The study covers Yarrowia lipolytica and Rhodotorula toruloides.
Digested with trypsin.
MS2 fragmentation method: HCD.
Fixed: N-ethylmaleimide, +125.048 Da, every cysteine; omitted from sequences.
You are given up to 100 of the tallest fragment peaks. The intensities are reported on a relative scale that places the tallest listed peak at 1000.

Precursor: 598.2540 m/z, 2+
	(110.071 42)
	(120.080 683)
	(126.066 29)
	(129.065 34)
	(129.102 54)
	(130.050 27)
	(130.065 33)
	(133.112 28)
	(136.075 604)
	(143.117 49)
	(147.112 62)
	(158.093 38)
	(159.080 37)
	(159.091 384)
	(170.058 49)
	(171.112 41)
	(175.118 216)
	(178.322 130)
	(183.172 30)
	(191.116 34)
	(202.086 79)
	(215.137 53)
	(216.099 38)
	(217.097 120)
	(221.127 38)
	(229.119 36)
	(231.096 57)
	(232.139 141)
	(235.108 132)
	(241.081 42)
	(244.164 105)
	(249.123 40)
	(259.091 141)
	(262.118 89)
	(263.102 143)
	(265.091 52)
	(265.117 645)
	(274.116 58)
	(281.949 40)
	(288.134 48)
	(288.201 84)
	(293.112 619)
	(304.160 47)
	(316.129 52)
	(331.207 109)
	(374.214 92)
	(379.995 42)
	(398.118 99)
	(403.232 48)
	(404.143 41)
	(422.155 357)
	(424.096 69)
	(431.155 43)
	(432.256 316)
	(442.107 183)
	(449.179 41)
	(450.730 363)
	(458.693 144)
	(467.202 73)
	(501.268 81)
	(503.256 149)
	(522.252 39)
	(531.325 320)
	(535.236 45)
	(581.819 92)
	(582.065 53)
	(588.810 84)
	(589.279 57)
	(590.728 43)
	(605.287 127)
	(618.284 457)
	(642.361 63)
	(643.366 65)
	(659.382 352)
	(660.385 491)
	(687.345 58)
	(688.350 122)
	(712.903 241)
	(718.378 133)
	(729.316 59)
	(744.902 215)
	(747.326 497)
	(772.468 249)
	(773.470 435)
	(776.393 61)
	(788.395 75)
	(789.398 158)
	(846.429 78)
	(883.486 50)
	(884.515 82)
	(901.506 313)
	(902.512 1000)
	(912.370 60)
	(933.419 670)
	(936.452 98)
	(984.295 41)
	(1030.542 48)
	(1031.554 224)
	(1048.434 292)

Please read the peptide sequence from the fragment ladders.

Neutral precursor mass: 1194.493 Da, from m/z 598.2540 at charge 2+.

y series, C-terminal end first, starting from the mass of water plus a proton (19.018):
y1 175.118: +156.100 = R
y3 374.214: +199.096 = perhaps A + Q (order unknown)
y4 503.256: +129.042 = E
y5 618.284: +115.028 = D
y6 747.326: +129.042 = E
y8 1048.434: +301.108 = perhaps D + W (order unknown)
Subtracting the last y ion from MH+: 147.07 = F

b-ion series, N-terminus onward, starting at 1.007 (a proton):
b2 263.102: +262.095 = perhaps D + F, or M + M (order unknown)
b3 449.179: +186.077 = W

Across the two ladders, b 263.102 to the complement of y 1048.434: 115.03 = D

These singly charged ions give only part of the sequence: FDWEDE[199.096]R.

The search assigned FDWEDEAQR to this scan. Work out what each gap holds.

199.096 = AQ (calculated 199.096)
Total: 1194.494 Da calculated, 1194.493 Da from the precursor.

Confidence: near certain, 99%
Labelled peaks:
120.080,immonium F
158.093,y1-NH3
159.091,immonium W
175.118,y1
235.108,a2
263.102,b2
374.214,y3
431.155,DWE internal
449.179,b3
458.693,y7-NH3^2+
467.202,y7^2+
503.256,y4
618.284,y5
729.316,y6-H2O
747.326,y6
1048.434,y8